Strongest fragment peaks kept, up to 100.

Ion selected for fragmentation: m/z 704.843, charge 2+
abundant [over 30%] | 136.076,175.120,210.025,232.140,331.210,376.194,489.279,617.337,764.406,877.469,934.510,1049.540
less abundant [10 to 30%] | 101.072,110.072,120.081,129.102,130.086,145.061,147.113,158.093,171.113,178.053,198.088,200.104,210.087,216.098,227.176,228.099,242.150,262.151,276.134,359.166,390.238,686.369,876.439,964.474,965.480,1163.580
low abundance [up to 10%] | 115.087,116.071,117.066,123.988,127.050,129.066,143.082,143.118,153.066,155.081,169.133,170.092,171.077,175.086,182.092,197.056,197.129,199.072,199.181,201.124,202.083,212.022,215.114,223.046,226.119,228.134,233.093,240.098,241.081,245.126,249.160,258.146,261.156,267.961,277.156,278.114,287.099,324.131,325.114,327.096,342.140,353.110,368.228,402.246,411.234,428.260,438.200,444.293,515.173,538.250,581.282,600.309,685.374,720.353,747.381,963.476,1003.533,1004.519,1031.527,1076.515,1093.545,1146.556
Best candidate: GSTNN(+0.98)GIFQINSR (confident, 99%)
Modifications: deamidation on N5 | Elemental formula: C58H93N19O22 | Calculated mass: 1407.6743 Da | Matched intensity: 49% | Bonds covered: 10 of 12 | Source protein: Sperm acrosome membrane-associated protein 3 (SPACA3, Q8IXA5) | Observed mass: 1407.671 Da | Stretches of unproven order: G1-S2, G6-I7
Ions assigned:
mz,ion
101.072,immonium Q
117.066,a(2)
120.081,immonium F
127.050,b(2)-H2O
143.118,internal GI-CO
145.061,b(2)
158.093,y(1)-NH3
171.113,internal GI
175.120,y(1)
198.088,internal TN-H2O
202.083,internal NS
216.098,internal TN
228.099,b(3)-H2O
228.134,internal IN
242.150,internal QI
245.126,y(2)-NH3
262.151,y(2)
276.134,internal FQ
287.099,internal NN(+0.98)G
342.140,b(4)-H2O
359.166,y(3)-NH3
376.194,y(3)
489.279,y(4)
515.173,b(6)-NH3
600.309,y(5)-NH3
617.337,y(5)
747.381,y(6)-NH3
764.406,y(6)
934.510,y(8)
1031.527,y(9)-H2O
1049.540,y(9)
1146.556,y(10)-NH3
1163.580,y(10)

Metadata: Biological source: Homo sapiens. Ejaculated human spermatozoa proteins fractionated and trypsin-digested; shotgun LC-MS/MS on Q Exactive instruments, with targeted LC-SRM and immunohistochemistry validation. Sample details: material: ejaculated spermatozoa. Fragmentation was carried out by HCD.